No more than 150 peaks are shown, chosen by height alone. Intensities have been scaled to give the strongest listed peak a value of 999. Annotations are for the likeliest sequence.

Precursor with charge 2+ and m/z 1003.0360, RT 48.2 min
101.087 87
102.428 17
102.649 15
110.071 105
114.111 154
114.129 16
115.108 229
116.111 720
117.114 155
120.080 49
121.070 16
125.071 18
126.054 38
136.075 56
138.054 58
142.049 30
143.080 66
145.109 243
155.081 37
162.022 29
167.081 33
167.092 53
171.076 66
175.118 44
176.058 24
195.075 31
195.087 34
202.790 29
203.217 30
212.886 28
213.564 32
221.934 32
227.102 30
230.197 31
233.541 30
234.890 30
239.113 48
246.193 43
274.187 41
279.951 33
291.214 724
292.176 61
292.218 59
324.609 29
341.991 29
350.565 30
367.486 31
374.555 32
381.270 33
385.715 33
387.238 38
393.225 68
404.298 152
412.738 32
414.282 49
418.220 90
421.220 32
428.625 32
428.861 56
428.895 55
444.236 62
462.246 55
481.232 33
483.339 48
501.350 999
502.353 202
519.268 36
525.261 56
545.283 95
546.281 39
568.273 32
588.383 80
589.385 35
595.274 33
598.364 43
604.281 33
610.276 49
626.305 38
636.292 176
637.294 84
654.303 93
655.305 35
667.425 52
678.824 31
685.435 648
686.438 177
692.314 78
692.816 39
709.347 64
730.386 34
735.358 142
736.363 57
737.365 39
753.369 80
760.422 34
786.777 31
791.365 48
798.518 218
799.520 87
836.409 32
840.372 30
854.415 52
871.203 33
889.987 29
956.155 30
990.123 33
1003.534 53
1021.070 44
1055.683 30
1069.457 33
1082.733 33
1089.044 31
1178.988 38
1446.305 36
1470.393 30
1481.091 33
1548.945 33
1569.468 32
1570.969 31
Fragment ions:
- 501.350: y3
- 291.214: y1
- 116.111: tag reporter
- 685.435: y5
- 145.109: whole tag
- 115.108: tag reporter
- 798.518: y6
- 502.353: y3 13C
- 686.438: y5 13C
- 636.292: b4-H2O
- 117.114: tag reporter
- 114.111: tag reporter
- 404.298: y2
- 735.358: b5-H2O
- 110.071: immonium H
- 654.303: b4
- 799.520: y6 13C
- 637.294: b4-H2O 13C
- 588.383: y4
- 753.369: b5
- 393.225: b2
- 709.347: b11^2+
- 292.176: b1
- 292.218: y1 13C
- 736.363: b5-H2O 13C
- 525.261: a3
- 667.425: y5-H2O
- 854.415: b6
- 120.080: immonium F
- 483.339: y3-H2O
- 239.113: internal-TH
- 274.187: y1-NH3
- 737.365: b5-H2O 13C2
- 626.305: a4
- 655.305: b4 13C
- 589.385: y4 13C
- 604.281: b9^2+
- 595.274: b9-H2O^2+
- 836.409: b6-H2O
Putative peptide: [iTRAQ4plex]-FTC[Carbamidomethyl]TVTHTDLPSPLK[iTRAQ4plex]
Est. probability: 0.99
Other contenders: none
Mods: an iTRAQ 4-plex tag on the N-terminus, carbamidomethylation on C3 and an iTRAQ 4-plex tag on K15
Elemental formula: C84[13C]6H145N21[15N]2O26S
Error: -1.0 ppm
Matched intensity: 68%
Bond coverage: 11 of 14
Precursor neutral mass: 2004.057 Da
Stretches of unproven order: C3-T4, H7-D9

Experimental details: Sample organism: Homo sapiens. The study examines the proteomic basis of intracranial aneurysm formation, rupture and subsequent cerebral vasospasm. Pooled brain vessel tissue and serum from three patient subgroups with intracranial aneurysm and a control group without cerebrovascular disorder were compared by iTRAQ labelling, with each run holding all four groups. The proteins underwent trypsin digestion. The peptide ions were fragmented by HCD; the mass spectrometer was LTQ Orbitrap.